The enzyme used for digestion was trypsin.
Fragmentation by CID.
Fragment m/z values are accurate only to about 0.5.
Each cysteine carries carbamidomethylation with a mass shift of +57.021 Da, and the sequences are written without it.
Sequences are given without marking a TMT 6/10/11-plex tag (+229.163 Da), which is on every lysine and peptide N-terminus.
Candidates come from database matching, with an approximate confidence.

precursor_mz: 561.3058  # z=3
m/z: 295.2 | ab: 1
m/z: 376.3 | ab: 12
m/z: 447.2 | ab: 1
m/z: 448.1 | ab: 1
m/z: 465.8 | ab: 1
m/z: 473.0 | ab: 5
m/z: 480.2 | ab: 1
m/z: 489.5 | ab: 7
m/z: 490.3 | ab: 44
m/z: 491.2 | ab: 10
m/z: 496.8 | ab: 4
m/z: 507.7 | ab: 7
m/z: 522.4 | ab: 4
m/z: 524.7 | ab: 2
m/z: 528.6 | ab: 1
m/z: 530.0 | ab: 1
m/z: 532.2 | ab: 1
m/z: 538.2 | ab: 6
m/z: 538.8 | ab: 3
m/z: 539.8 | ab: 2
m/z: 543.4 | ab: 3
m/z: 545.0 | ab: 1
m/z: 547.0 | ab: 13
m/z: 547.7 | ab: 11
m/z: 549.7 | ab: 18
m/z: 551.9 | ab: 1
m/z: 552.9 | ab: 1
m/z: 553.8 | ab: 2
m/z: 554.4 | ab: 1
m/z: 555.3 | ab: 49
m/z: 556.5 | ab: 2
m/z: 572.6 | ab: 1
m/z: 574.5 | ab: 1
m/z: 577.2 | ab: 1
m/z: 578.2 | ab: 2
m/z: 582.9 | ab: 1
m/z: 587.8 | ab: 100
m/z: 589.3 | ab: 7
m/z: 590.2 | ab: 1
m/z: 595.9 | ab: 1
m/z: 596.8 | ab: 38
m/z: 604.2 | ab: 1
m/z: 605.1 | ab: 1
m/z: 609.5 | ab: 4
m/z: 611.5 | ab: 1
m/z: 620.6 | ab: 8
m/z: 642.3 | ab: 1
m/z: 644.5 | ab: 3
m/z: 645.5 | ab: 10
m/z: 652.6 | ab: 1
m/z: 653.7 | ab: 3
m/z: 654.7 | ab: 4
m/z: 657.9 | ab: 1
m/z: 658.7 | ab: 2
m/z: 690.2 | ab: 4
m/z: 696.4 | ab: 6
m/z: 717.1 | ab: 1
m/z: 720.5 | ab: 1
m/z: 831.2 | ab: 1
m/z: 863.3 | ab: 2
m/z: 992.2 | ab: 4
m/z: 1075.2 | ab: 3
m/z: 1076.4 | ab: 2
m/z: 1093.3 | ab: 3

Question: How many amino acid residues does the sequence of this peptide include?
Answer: 11 residues.

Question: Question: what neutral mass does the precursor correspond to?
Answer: Multiplying (m/z − 1.00728) by 3 gives a neutral mass of 1680.896 Da.

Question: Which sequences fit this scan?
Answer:
1) INGMSMETVNK, near certain, 99%

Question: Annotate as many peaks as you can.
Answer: 376.3 -> y1, 490.3 -> y2, 589.3 -> y3, 690.2 -> y4, 863.3 -> b6, 992.2 -> b7, 496.8 -> b7(2+), 1093.3 -> b8, 547.0 -> b8(2+), 596.8 -> b9(2+), 653.7 -> b10(2+), 538.2 -> b8-H2O(2+), 587.8 -> b9-H2O(2+), 555.3 -> prec-H2O(3+), 491.2 -> y2 isotope, 590.2 -> y3 isotope

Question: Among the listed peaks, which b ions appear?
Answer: b6, b7, b8, b9 and b10.

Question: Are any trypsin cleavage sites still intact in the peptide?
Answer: No missed cleavages.